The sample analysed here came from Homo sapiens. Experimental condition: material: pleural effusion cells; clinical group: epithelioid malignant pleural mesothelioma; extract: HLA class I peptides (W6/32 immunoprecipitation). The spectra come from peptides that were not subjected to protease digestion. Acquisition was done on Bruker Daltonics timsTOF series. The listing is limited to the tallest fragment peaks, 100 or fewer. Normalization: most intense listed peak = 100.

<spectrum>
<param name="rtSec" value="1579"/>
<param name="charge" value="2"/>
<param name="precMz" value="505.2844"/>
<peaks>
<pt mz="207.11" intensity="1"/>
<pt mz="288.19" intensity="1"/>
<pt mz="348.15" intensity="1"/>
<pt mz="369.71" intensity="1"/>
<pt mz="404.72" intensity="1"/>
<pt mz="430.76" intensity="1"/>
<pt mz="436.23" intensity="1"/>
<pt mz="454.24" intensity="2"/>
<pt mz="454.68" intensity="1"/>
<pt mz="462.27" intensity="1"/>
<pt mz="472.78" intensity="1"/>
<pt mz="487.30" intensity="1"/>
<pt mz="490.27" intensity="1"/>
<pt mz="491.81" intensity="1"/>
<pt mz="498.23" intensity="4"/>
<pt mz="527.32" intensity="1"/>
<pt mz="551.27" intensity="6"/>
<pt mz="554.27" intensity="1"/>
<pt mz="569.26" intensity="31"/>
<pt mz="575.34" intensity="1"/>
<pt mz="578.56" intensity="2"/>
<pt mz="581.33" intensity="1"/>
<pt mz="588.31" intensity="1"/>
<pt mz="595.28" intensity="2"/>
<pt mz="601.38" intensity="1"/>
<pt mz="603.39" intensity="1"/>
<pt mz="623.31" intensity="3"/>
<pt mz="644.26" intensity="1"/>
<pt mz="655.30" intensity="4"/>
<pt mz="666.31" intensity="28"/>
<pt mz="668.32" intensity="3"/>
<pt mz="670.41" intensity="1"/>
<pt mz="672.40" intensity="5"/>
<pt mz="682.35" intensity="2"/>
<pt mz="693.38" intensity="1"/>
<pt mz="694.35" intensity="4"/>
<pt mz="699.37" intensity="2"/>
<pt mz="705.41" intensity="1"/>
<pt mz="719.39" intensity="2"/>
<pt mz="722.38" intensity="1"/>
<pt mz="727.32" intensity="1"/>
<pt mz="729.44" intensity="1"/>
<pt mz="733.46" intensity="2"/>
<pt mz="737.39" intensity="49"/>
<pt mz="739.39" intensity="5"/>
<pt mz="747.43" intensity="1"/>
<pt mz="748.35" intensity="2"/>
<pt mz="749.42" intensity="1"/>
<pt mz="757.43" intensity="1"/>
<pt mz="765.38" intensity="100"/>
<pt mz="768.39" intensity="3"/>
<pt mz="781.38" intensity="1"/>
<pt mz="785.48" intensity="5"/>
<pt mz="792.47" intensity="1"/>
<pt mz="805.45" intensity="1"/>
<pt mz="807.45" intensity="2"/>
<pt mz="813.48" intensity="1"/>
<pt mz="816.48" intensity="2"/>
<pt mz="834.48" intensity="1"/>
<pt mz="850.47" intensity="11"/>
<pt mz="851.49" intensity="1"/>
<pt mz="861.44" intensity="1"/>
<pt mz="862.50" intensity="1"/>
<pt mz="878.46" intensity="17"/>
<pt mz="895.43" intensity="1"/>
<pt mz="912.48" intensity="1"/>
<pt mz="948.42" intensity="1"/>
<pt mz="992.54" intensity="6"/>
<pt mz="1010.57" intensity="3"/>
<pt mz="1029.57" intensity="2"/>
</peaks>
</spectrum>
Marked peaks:
m/z 454.24: b(4)
m/z 569.26: b(5) +D
m/z 666.31: b(6) +P
m/z 765.38: b(7) +V
m/z 878.46: b(8) +L
m/z 861.44: b(8)-NH3
m/z 737.39: a(7)
m/z 850.47: a(8)
m/z 498.23: int PRED
m/z 595.28: int PREDP
m/z 694.35: int PREDPV
m/z 851.49: a(8) isotope
Best match: APREDPVLL (near certain)
Chemical formula: C45H76N12O14; Matched intensity: 70%; Backbone bonds with an ion: 5 of 8; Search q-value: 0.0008; Taxon: Homo sapiens; Neutral mass: 1008.554 Da; Residues the ladder does not order: A1-E4